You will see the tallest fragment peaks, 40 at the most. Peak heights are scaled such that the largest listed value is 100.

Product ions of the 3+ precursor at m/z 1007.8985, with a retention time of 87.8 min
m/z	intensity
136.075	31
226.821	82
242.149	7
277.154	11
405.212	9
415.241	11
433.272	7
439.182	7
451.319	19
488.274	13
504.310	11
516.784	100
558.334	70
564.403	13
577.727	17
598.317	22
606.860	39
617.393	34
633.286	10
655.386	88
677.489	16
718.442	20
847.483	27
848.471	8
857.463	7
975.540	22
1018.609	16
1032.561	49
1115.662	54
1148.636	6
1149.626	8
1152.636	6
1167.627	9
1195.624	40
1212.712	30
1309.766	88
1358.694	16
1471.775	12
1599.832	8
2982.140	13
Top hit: [TMTpro]-QALTEQGYYLQLPPPPEDLLK[TMTpro], 99%
PTMs: a TMTpro tag on the N-terminus and a TMTpro tag on K21; Molecular formula: C128[13C]14H223N27[15N]4O40; Error: +0.6 ppm; Explained intensity: 72%; Precursor neutral mass: 3020.674 Da; Order taken from the database: P16-D18
Fragment annotation:
m/z 451.32: y1 +K[TMTpro]
m/z 564.40: y2 +L
m/z 677.49: y3 +L
m/z 1018.61: y6 +PED
m/z 1115.66: y7 +P
m/z 558.33: y7 2+
m/z 1212.71: y8 +P
m/z 606.86: y8 2+
m/z 1309.77: y9 +P
m/z 655.39: y9 2+
m/z 433.27: b1 +[TMTpro]-Q
m/z 504.31: b2 +A
m/z 617.39: b3 +L
m/z 718.44: b4 +T
m/z 847.48: b5 +E
m/z 975.54: b6 +Q
m/z 1032.56: b7 +G
m/z 1195.62: b8 +Y
m/z 1358.69: b9 +Y
m/z 1471.78: b10 +L
m/z 1599.83: b11 +Q
m/z 1167.63: a8
m/z 242.15: internal-LQ
m/z 277.15: internal-YL
m/z 405.21: internal-YLQ
m/z 439.18: internal-PPED
m/z 633.29: internal-PPPPED
m/z 136.08: immonium Y

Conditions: The peptides result from digestion with trypsin. Instrument for these spectra: Orbitrap Fusion Lumos.